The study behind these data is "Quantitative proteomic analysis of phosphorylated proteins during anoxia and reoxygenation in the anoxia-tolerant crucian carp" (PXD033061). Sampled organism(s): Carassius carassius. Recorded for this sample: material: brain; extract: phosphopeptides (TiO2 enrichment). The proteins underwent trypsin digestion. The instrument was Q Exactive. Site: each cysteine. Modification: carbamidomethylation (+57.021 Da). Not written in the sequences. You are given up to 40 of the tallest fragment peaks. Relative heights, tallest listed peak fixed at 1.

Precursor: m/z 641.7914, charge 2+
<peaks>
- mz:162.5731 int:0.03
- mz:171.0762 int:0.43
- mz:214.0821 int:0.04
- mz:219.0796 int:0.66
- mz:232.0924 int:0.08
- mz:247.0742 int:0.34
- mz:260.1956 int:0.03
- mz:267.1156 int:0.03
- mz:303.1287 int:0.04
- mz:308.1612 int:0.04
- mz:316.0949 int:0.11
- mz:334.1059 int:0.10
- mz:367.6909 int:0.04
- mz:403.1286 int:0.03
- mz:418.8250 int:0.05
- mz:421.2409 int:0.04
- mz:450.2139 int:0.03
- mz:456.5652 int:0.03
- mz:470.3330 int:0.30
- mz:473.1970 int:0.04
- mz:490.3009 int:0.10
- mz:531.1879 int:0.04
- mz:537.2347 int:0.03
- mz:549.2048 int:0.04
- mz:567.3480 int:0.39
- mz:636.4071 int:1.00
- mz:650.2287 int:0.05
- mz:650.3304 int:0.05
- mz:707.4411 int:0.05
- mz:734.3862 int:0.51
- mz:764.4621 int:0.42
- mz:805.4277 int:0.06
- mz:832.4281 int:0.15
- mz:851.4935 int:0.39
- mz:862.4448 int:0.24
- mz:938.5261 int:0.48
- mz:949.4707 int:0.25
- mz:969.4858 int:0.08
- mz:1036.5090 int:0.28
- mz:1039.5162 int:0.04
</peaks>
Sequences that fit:
#1 DMSSGAPS(ph)PLIK (prob. 0.99)
Modifications: phosphorylation on S8
Calculated mass: 1281.5676 Da
Precursor mass error: +0.5 ppm
Matched intensity: 78%
Bonds covered: 7 of 11
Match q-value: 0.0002
Peak labels: 636.4071 [y6-H3PO4], 219.0796 [a2], 734.3862 [y6], 938.5261 [y10-H3PO4], 764.4621 [y8-H3PO4], 851.4935 [y9-H3PO4], 247.0742 [b2], 470.3330 [y4], 1036.5090 [y10], 949.4707 [y9], 862.4448 [y8], 316.0949 [b3-H2O], 334.1059 [b3], 232.0924 [int SSG], 805.4277 [y7], 707.4411 [y7-H3PO4], 549.2048 [b6], 367.6909 [y6^2], 214.0821 [int SSG-H2O], 303.1287 [int SSGA], 531.1879 [b6-H2O], 403.1286 [b4-H2O], 260.1956 [y2]